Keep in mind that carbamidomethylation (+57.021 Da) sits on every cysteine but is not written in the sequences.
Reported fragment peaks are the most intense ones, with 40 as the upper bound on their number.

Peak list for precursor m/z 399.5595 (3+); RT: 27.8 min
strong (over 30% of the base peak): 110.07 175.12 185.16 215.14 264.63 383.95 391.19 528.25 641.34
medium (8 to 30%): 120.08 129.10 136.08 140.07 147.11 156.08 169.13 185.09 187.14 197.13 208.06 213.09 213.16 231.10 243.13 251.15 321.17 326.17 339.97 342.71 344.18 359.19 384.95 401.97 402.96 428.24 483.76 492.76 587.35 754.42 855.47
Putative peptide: VLETILHSER, 99%
Modifications: none
Formula: C52H89N15O17
Theoretical neutral mass: 1195.6561 Da
Matched intensity: 77%
Backbone bonds with an ion: 7 of 9
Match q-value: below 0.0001
Order not shown by the fragments: V1-L2, S8-E9
Peak labels: 175.12 y1 | 391.19 y3 | 528.25 y4 | 264.63 y4²⁺ | 641.34 y5 | 321.17 y5²⁺ | 754.42 y6 | 855.47 y7 | 428.24 y7²⁺ | 492.76 y8²⁺ | 213.16 b2 | 483.76 y8-H2O²⁺ | 185.16 a2 | 187.14 internal TI-CO | 197.13 internal TI-H2O | 213.09 internal ET-H2O | 215.14 internal TI | 231.10 internal ET | 243.13 internal LE | 251.15 internal LH | 326.17 internal LET-H2O | 344.18 internal LET | 110.07 immonium H

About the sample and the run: Protease for the digest: trypsin. Acquired on Q Exactive with HCD.